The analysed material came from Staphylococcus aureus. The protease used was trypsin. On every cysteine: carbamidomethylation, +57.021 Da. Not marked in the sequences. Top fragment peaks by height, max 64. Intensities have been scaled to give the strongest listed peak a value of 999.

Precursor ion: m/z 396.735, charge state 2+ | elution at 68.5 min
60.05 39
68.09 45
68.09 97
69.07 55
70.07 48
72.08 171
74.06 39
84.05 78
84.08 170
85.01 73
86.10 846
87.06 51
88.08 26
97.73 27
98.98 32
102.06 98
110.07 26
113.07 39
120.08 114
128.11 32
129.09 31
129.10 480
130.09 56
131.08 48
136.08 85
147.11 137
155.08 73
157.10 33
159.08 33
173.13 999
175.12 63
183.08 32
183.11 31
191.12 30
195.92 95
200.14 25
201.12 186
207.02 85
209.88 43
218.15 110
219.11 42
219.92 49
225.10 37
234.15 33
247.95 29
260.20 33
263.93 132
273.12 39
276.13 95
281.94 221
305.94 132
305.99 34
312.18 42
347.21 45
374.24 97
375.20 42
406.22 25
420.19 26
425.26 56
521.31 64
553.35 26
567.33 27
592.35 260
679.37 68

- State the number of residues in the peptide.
  The peptide is 8 residues long.

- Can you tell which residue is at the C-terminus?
  The residue is lysine (K).

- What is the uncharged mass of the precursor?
  Mass (neutral) 791.455 Da, computed as (m/z − 1.00728) × 2.

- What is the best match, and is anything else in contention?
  {"SIAFGVAK": "high, 99%"}

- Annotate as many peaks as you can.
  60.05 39 a1+
68.09 45 ?
68.09 97 ?
69.07 55 ?
70.07 48 ?
72.08 171 immonium V
74.06 39 ?
84.05 78 ?
84.08 170 immonium K-NH3
85.01 73 ?
86.10 846 immonium L/I
87.06 51 ?
88.08 26 ?
97.73 27 ?
98.98 32 ?
102.06 98 ?
110.07 26 ?
113.07 39 ?
120.08 114 immonium F
128.11 32 ?
129.09 31 ?
129.10 480 y1-H2O+
130.09 56 y1-NH3+
131.08 48 ?
136.08 85 ?
147.11 137 y1+
155.08 73 ?
157.10 33 internal GV
159.08 33 ?
173.13 999 a2+
175.12 63 ?
183.08 32 ?
183.11 31 b2-H2O+
191.12 30 internal AF-CO
195.92 95 ?
200.14 25 y2-H2O+
201.12 186 b2+
207.02 85 ?
209.88 43 ?
218.15 110 y2+
219.11 42 internal AF
219.92 49 ?
225.10 37 ?
234.15 33 ?
247.95 29 ?
260.20 33 ?
263.93 132 ?
273.12 39 ?
276.13 95 internal AFG
281.94 221 ?
305.94 132 ?
305.99 34 ?
312.18 42 ?
347.21 45 ?
374.24 97 y4+
375.20 42 internal AFGV
406.22 25 ?
420.19 26 ?
425.26 56 ?
521.31 64 y5+
553.35 26 ?
567.33 27 ?
592.35 260 y6+
679.37 68 ?

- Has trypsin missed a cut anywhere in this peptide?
  Zero missed sites.

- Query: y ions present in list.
  y1, y2, y4, y5 and y6.

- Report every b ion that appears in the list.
  b2.